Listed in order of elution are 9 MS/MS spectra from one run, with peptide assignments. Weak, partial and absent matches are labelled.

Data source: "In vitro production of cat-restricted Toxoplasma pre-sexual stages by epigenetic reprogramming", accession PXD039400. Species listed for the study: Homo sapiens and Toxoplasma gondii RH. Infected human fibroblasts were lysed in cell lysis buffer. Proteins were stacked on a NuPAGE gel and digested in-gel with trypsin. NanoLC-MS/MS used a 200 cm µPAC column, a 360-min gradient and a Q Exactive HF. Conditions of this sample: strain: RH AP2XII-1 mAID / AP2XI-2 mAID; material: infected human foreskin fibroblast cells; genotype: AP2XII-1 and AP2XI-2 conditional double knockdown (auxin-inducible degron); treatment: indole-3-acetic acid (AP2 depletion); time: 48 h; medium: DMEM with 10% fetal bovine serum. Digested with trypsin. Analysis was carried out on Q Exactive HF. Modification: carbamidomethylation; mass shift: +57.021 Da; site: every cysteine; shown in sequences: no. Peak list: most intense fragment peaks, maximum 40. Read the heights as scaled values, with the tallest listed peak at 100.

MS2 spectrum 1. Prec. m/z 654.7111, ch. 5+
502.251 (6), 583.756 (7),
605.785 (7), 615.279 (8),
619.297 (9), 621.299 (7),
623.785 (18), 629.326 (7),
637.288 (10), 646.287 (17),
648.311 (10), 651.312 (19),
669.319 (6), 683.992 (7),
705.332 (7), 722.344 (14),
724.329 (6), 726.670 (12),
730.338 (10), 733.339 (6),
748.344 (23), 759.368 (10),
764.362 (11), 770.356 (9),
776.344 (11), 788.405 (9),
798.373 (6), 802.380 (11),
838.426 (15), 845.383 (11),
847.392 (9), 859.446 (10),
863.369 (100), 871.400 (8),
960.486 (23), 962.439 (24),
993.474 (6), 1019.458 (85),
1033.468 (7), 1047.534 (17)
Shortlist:
* TAVTSHSHM(+15.99)HVQDVTQHHQLQEATQM(+15.99)AGK (uncertain)
Measured neutral mass: 3268.519 Da
Ion assignments: y6 = 651.312 | b18^3+ = 683.992 | y7-NH3 = 705.332 | y7 = 722.344 | b13^2+ = 724.329 | b19^3+ = 726.670 | b20^3+ = 764.362 | y9-NH3 = 962.439

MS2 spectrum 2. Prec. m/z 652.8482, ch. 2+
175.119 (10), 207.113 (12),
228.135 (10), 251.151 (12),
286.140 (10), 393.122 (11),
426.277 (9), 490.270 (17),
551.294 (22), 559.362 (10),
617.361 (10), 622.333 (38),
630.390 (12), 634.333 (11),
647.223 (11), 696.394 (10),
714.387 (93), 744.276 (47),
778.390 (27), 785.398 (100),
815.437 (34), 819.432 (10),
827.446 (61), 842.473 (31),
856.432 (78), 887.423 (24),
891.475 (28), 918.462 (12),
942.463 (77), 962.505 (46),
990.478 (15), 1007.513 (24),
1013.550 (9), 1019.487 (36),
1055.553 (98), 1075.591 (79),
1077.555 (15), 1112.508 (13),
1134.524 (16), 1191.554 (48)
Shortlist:
* INWLCKPVM(+15.99)K (probable)
PTMs: oxidation on M9; Formula: C59H97N15O14S2; Taxon: Toxoplasma gondii; Measured neutral mass: 1303.682 Da; Order not shown by the fragments: I1-N2, C5-K6, P7-K10
Ion assignments: b2 = 228.135 | y4 = 490.270 | y6 = 778.390 | b6 = 815.437 | y7 = 891.475 | y8 = 1077.555

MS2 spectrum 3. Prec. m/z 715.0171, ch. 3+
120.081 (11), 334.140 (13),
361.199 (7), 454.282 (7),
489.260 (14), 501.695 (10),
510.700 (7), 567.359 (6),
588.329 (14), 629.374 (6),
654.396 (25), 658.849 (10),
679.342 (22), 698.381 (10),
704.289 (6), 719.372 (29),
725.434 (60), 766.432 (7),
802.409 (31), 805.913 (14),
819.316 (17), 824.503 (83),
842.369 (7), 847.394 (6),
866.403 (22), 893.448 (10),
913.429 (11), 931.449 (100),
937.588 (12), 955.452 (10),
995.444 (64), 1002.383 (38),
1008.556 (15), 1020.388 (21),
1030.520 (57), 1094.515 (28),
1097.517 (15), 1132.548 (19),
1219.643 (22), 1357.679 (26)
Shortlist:
* DAPFGTDGEDNSIVASLGLHK (probable)
PTMs: none; Formula: C92H143N25O34; Taxon: Toxoplasma gondii; Measured neutral mass: 2142.029 Da; Order not shown by the fragments: D1-D7, G8-S12, G18-K21
Ion assignments: immonium F = 120.081 | y4 = 454.282 | y5 = 567.359 | y6 = 654.396 | b7 = 704.289 | y7 = 725.434 | y8 = 824.503 | y9 = 937.588
Apparently also in the isolation window: DAFVEM(+15.99)MVQWR (2+), giving b3 = 334.140 | y2 = 361.199 | y3 = 489.260 | y4 = 588.329 | y5 = 719.372 | y6 = 866.403 | y7 = 995.444 | y8 = 1094.515

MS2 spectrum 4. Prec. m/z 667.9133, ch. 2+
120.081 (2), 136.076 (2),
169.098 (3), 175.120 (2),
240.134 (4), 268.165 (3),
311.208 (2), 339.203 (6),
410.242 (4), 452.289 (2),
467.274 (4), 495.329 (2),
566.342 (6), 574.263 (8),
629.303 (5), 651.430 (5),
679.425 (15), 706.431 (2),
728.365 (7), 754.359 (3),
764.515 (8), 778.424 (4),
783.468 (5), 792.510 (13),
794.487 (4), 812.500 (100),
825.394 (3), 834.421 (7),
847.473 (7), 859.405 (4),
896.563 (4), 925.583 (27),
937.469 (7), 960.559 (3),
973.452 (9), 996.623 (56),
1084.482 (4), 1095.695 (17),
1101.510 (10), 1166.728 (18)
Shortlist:
* APAVALPAVSILGR (probable)
PTMs: none; Formula: C61H107N17O16; Measured neutral mass: 1333.812 Da; Order not shown by the fragments: A1-P2, P7-G13
Ion assignments: b2 = 169.098 | y1 = 175.120 | b3 = 240.134 | internal PAV = 268.165 | a4 = 311.208 | b4 = 339.203 | b5 = 410.242 | internal PAVAL = 452.289 | y8-H2O = 794.487 | y8 = 812.500 | y9 = 925.583 | y10 = 996.623 | y11 = 1095.695 | y12 = 1166.728
Apparently also in the isolation window: HSSVYPTQEELEAVQNMVSHTER (4+), giving b5 = 574.263 | y5 = 629.303 | y6 = 728.365 | y8 = 973.452 | y9 = 1101.510

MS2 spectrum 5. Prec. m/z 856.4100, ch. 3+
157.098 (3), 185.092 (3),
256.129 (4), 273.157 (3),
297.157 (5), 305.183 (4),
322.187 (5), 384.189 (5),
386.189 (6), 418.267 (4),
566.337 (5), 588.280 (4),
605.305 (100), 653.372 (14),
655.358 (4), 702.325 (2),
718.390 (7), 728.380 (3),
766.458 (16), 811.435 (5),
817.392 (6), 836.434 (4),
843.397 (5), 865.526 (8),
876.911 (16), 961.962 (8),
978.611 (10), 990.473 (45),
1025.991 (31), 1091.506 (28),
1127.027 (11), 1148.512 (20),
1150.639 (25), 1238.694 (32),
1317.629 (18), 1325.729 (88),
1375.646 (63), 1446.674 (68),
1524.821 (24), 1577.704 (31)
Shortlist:
* GGLSAMAGGLGGFFNQERPDPGEFR (probable)
PTMs: none; Formula: C112H167N33O35S; Taxon: Toxoplasma gondii; Measured neutral mass: 2566.208 Da; Order not shown by the fragments: G1-S4, G11-R18, P19-D20, P21-E23, F24-R25
Ion assignments: b4-H2O = 297.157 | y2 = 322.187 | b7 = 588.280 | y5 = 605.305 | b9 = 702.325 | y7 = 817.392 | y15^2+ = 876.911 | y17^2+ = 961.962 | y18^2+ = 990.473 | y19^2+ = 1025.991 | y20^2+ = 1091.506 | y21^2+ = 1127.027 | b17-NH3 = 1577.704

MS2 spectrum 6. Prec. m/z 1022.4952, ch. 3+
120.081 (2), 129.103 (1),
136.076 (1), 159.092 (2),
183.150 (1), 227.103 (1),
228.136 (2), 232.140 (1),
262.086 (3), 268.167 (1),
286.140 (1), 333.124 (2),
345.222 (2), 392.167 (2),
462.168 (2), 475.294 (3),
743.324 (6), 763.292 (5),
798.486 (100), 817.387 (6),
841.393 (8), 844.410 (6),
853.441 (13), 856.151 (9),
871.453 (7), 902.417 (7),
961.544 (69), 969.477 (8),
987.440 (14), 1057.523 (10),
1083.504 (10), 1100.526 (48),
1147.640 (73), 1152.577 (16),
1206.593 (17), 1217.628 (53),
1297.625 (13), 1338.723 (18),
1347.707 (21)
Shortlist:
* VVGQDPDEFIMDADSVEAWYPTAALVAR (probable)
PTMs: none; Formula: C137H205N33O45S; Taxon: Toxoplasma gondii; Measured neutral mass: 3064.464 Da; Order not shown by the fragments: V1-F9, M11-V16, E17-A18, P21-L25, V26-R28
Ion assignments: immonium F = 120.081 | immonium Y = 136.076 | immonium W = 159.092 | y3 = 345.222 | y8 = 798.486 | y9 = 961.544 | b9 = 987.440 | b10-NH3 = 1083.504 | b10 = 1100.526 | y10 = 1147.640 | y12 = 1347.707

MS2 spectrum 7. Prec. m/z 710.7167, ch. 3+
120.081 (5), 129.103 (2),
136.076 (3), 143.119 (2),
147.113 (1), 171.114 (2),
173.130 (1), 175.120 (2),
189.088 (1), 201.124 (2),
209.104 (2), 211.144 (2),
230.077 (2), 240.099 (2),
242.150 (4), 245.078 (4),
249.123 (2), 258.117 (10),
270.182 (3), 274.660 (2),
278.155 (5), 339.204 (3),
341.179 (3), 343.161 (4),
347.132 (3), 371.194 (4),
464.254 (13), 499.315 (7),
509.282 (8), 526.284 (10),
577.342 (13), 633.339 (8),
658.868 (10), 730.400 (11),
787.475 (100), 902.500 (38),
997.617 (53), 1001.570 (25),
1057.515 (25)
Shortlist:
* TSSIVGILNDEVDPLISVMK (probable)
PTMs: none; Formula: C93H160N22O32S; Taxon: Toxoplasma gondii; Measured neutral mass: 2129.128 Da; Order not shown by the fragments: T1-S2, S3-E11, P14-L15, S17-V18
Ion assignments: y1-H2O = 129.103 | internal GI-CO = 143.119 | y1 = 147.113 | internal GI = 171.114 | internal SI-CO = 173.130 | b2 = 189.088 | internal SI = 201.124 | internal PL = 211.144 | internal ND = 230.077 | internal DE = 245.078 | internal IVG = 270.182 | y2 = 278.155 | internal LND = 343.161 | b4-H2O = 371.194 | y4 = 464.254 | y5 = 577.342 | y7 = 787.475 | y8 = 902.500 | y9 = 1001.570

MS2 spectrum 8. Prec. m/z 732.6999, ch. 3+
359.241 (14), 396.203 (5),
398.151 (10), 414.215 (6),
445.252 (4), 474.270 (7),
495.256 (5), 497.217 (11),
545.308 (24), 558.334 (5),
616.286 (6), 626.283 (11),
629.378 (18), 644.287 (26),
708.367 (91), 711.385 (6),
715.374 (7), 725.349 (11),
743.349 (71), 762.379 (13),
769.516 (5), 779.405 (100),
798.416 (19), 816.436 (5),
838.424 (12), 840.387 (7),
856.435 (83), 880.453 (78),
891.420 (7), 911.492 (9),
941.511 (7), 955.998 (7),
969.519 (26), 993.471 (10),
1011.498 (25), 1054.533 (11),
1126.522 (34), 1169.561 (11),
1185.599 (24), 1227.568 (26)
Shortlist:
* EMHVFVILTDMTAYADALR (secure)
PTMs: none; Formula: C98H154N24O29S2; Taxon: Toxoplasma gondii; Measured neutral mass: 2195.078 Da; Order not shown by the fragments: E1-H3, A17-R19
Ion assignments: y3 = 359.241 | b3 = 398.151 | y4 = 474.270 | b4 = 497.217 | y5 = 545.308 | b5-H2O = 626.283 | b5 = 644.287 | y6 = 708.367 | b6-H2O = 725.349 | b6 = 743.349 | y7-NH3 = 762.379 | y7 = 779.405 | b7-H2O = 838.424 | b7 = 856.435 | y8 = 880.453 | b8 = 969.519 | y9-H2O = 993.471 | y9 = 1011.498 | y10 = 1126.522 | b10 = 1185.599 | y11 = 1227.568

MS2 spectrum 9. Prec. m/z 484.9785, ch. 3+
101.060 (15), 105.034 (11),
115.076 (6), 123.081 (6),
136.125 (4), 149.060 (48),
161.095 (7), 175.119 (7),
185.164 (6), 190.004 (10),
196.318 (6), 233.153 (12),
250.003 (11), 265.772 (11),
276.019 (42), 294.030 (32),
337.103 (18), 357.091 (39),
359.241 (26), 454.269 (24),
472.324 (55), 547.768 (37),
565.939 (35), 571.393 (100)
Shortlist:
* SPSLSALLLVLLAR (probable)
PTMs: none; Formula: C67H121N17O18; Taxon: Toxoplasma gondii; Measured neutral mass: 1451.914 Da; Order not shown by the fragments: S1-L9, L12-A13
Ion assignments: y1 = 175.119 | y3 = 359.241 | y4 = 472.324 | y5 = 571.393